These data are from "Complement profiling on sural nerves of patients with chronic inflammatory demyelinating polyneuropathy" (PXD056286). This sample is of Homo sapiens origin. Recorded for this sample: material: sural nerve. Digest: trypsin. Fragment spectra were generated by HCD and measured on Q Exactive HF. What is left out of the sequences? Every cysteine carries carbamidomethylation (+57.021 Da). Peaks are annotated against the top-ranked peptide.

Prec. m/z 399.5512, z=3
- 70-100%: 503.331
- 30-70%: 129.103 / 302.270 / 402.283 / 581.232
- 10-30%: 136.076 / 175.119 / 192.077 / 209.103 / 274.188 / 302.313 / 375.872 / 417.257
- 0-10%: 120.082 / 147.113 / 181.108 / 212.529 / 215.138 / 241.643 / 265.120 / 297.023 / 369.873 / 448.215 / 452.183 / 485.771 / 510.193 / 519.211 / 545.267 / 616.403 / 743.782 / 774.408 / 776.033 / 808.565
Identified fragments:
y1 175.119
y2 274.188
y3 402.283
y4 503.331
y9+++ 375.872
b2 209.103
b5 581.232
y8-H2O++ 485.771
a2 181.108
IT internal 215.138
HENE internal 510.193
Proposed peptide: AHENEITKVR - 99%
Formula: C50H85N17O17
Calculated monoisotopic mass: 1195.6309 Da
Intensity explained: 53%
Backbone bonds with an ion: 7 of 9
Protein match: Decorin (DCN, P07585)
Observed mass: 1195.632 Da